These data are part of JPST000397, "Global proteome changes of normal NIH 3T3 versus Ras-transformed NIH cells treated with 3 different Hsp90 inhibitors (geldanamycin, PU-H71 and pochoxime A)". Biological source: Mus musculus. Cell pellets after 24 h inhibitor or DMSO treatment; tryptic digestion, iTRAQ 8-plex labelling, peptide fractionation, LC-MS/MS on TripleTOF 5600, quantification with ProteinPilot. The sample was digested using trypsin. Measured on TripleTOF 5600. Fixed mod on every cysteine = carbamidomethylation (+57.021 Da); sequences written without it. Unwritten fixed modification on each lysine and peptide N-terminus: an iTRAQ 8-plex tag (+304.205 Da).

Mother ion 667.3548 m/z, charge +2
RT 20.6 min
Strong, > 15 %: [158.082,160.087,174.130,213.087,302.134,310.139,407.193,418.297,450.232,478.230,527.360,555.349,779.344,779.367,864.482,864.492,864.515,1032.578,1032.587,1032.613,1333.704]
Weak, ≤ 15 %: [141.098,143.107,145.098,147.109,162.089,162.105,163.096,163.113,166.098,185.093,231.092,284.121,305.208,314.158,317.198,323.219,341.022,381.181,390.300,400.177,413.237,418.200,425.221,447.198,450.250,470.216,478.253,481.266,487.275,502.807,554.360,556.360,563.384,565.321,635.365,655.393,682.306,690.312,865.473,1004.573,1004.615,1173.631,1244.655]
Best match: LHPPDPAPDA
Match probability: 0.99
PTMs: only the fixed ones | Chemical formula: C53[13C]7H92N15[15N]O18 | Bonds covered: 8 of 9 | From protein: Large ribosomal subunit protein uL10m (Mrpl10, Q3TBW2) | Protein's organism: Mus musculus | Observed mass: 1332.695 Da | Residues whose order the peaks leave open: P4-D5
Peak annotations: 555.35 -> b2, 302.13 -> y3, 418.30 -> b1, 1333.70 -> parent, 779.37 -> y8, 527.36 -> a2, 310.14 -> int(PPD), 1032.58 -> b7, 478.23 -> int(PPDPA), 864.49 -> b5, 407.19 -> int(PPDP), 470.22 -> y5, 1244.66 -> b9, 390.30 -> a1, 682.31 -> y7, 284.12 -> y3-H2O, 447.20 -> int(HPPD), 481.27 -> b6++, 565.32 -> b8++